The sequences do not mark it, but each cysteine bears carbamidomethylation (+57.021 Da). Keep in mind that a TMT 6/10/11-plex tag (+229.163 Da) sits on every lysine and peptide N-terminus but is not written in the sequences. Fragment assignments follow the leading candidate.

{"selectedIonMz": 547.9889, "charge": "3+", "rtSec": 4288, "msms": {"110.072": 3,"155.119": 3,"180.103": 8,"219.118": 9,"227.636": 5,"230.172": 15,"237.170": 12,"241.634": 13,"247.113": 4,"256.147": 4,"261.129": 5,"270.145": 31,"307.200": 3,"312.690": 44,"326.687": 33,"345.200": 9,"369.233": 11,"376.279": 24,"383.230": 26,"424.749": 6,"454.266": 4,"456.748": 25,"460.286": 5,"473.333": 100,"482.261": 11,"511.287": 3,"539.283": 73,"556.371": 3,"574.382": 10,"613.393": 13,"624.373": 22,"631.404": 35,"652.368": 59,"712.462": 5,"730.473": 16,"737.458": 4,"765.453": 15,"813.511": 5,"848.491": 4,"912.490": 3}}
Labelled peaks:
376.279	y1
473.333	y2
237.170	y2++
574.382	y3
631.404	y4
730.473	y5
345.200	b1
482.261	b2
241.634	b2++
539.283	b3
270.145	b3++
652.368	b4
326.687	b4++
765.453	b5
383.230	b5++
912.490	b6
456.748	b6++
556.371	y3-H2O
613.393	y4-H2O
307.200	y4-H2O++
712.462	y5-H2O
813.511	y6-CH4SO
848.491	b6-CH4SO
454.266	a2
511.287	a3
624.373	a4
737.458	a5
219.118	internal M(+15.99)V-CO
247.113	internal M(+15.99)V
261.129	internal IM(+15.99)
110.072	immonium H
230.172	whole tag
Proposed sequence: DHGIIM(+15.99)VGTPK, probability 99%
Modifications: oxidation on M6
Calculated mass: 1640.9326 Da
Mass error: +7.5 ppm
Intensity explained: 88%
Protein: Nuclease SbcCD subunit D (sbcD, B8FW37)
Organism: Desulfitobacterium hafniense
Observed mass: 1640.945 Da
Residues whose order the peaks leave open: none

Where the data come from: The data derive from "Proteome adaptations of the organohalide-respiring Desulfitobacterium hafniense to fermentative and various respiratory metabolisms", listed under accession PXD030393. This one is from Desulfitobacterium hafniense DCB-2. Sample details: strain: DCB-2; material: cells; extract: OFF-Gel peptide fraction; fraction: 09. Proteolytic enzyme: trypsin. Instrument = Orbitrap Fusion Lumos; fragmentation = HCD.